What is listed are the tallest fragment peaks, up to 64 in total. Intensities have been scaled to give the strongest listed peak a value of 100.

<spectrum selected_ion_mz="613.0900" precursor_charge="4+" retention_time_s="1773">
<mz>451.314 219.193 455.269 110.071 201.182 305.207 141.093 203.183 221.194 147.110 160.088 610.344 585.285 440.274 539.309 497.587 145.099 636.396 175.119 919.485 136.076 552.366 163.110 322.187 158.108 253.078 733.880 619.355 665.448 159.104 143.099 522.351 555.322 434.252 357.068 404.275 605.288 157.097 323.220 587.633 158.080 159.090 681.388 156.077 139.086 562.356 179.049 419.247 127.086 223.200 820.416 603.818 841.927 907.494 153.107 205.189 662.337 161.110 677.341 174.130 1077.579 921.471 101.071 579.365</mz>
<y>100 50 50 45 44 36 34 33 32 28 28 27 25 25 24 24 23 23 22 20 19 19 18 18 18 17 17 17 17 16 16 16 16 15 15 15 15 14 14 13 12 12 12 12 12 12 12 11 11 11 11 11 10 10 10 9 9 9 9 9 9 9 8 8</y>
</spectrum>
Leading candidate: (itraq8)-EQDK(itraq8)QNDFSLGQK(itraq8)
ID confidence: very strong, 99%
Mods: an iTRAQ 8-plex tag on the N-terminus, an iTRAQ 8-plex tag on K4 and an iTRAQ 8-plex tag on K13 | Theoretical neutral mass: 2448.3377 Da | Error: -2.8 ppm | Share of listed intensity explained: 22% | Backbone bonds with an ion: 7 of 12 | Protein match: Putative transcription elongation factor SPT6-like isoform X2 (C7M84_009153, A0A3R7QA02) | Position in protein: 1341-1353 | Measured neutral mass: 2448.331 Da
What each peak is: imm. Q at 101.071 | b1 at 434.252 | y1 at 451.314 | b4^2+ at 555.322 | y2-NH3 at 562.356 | b5-H2O^2+ at 610.344 | b5^2+ at 619.355 | y3 at 636.396 | y9-NH3^2+ at 662.337 | b3 at 677.341 | b7^2+ at 733.880 | b9-H2O^2+ at 841.927 | b10^2+ at 907.494

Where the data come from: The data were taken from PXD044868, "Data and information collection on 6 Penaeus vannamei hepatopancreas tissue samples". The specimen is from Penaeus vannamei. Recorded for this sample: material: hepatopancreas; treatment: white spot syndrome virus infection; time: 12 h post infection. Proteins were cut into peptides with trypsin. Analysis was carried out on Q Exactive HF.